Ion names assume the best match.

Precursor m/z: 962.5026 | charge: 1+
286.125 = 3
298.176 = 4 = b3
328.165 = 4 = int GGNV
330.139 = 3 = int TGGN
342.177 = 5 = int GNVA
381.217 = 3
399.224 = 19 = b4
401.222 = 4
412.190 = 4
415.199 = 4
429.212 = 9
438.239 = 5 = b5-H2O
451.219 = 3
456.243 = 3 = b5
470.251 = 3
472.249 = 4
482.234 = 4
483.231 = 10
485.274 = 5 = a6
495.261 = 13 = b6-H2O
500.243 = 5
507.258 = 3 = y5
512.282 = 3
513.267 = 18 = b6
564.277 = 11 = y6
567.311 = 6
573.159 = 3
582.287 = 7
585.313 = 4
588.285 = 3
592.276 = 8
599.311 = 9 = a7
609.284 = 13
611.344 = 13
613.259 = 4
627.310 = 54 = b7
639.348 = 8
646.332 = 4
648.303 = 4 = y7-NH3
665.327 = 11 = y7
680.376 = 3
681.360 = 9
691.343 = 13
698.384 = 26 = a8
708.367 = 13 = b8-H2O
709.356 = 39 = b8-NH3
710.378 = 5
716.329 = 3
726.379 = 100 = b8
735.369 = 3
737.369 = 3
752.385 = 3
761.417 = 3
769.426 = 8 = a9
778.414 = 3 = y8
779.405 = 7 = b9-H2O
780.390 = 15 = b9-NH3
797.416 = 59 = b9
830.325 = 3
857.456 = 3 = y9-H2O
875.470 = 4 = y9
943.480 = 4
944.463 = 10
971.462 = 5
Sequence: SPLTGGNVAF
Confidence: 0.99
PTMs: none
Formula: C43H67N11O14
Cleavages seen: 9 of 9
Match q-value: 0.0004
Source protein: Laminin subunit gamma-1 (LAMC1, P11047)
Neutral mass: 961.495 Da
Order not shown by the fragments: none

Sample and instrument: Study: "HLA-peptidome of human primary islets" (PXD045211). The origin of the sample is Homo sapiens. Sample details: material: pancreatic islets; clinical group: non-diabetic donor; treatment: none (untreated); extract: HLA class I-bound peptides (W6/32 immunoprecipitation). Digestion: none; peptides measured without protease treatment. The mass spectrometer was timsTOF SCP.